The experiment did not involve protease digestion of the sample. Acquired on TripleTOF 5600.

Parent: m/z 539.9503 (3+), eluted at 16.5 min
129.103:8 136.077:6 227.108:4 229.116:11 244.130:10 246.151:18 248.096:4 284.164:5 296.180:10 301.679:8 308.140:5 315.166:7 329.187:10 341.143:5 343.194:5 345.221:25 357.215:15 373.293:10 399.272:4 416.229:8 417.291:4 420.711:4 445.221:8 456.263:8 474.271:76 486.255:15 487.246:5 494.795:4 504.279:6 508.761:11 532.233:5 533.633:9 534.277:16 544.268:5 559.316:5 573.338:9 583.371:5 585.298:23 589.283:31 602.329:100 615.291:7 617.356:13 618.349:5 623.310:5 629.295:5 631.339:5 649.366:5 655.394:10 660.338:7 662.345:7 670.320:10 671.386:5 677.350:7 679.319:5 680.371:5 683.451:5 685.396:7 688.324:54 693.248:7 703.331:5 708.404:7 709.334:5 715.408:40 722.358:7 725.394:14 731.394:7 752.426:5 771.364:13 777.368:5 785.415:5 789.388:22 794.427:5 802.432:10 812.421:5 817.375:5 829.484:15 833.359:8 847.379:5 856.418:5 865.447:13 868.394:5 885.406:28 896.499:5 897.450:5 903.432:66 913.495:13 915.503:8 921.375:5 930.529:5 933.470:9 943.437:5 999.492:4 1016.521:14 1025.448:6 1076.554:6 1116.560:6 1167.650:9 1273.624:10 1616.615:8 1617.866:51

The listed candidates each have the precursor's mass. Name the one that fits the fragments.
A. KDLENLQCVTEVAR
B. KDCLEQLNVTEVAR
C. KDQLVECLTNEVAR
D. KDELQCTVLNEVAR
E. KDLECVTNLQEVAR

E, KDLECVTNLQEVAR. The b and y ions that match come to 10 for A, 7 for B, 7 for C, 8 for D and 19 for E.

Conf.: 0.99
Fragment annotation:
ion	m/z
y5	602.329
y4	474.271
b8	903.432
b6	688.324
y6	715.408
b5	589.283
b8-H2O	885.406
y3	345.221
y5-NH3	585.298
b7	789.388
y2	246.151
p-NH3+++	534.277
y7	829.484
b3	357.215
b4	486.255
b9	1016.521
y8-NH3	913.495
b7-H2O	771.364
b9++	508.761
y4-NH3++	229.116
b11	1273.624
b2	244.130
int TNL	329.187
b6-H2O	670.320
y4-H2O	456.263
int LECV	445.221
y5++	301.679
int VTN	315.166
b13++	722.358
a6	660.338
y8	930.529
y7-NH3	812.421
y12-NH3++	679.319
y11++	631.339
b2-NH3	227.108
b9-NH3	999.492